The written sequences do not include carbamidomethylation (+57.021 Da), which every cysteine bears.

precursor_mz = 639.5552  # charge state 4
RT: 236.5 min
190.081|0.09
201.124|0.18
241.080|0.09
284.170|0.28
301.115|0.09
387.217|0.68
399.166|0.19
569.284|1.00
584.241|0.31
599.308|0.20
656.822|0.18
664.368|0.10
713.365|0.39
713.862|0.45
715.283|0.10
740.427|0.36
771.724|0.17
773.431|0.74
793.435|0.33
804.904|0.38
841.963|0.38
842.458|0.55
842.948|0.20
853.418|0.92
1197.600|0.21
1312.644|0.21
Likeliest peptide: DGKPWDANM[Oxidation]VLDDGGDLTELLHK, 60%; else something else, 40%
Neutral mass: 2554.192 Da
Fragment ions:
190.081|0.09 "n/a"
201.124|0.18 "n/a"
241.080|0.09 "n/a"
284.170|0.28 "y2"
301.115|0.09 "internal DAN"
387.217|0.68 "n/a"
399.166|0.19 "internal PWD"
569.284|1.00 "n/a"
584.241|0.31 "internal PWDAN"
599.308|0.20 "y11 2+"
656.822|0.18 "y12 2+"
664.368|0.10 "n/a"
713.365|0.39 "y13 2+"
713.862|0.45 "y13 2+ M+1"
715.283|0.10 "n/a"
740.427|0.36 "y6"
771.724|0.17 "n/a"
773.431|0.74 "n/a"
793.435|0.33 "n/a"
804.904|0.38 "n/a"
841.963|0.38 "n/a"
842.458|0.55 "n/a"
842.948|0.20 "n/a"
853.418|0.92 "n/a"
1197.600|0.21 "y11"
1312.644|0.21 "y12"

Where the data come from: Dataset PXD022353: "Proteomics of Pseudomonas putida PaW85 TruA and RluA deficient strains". organism=Pseudomonas putida KT2440. Experimental condition: strain: PaW85 (KT2440 isogenic); material: whole cells; genotype: truA deletion; medium: M9 glucose + casamino acids; time: mid-log phase. Proteins were proteolysed with trypsin. The spectra were recorded on LTQ Orbitrap XL.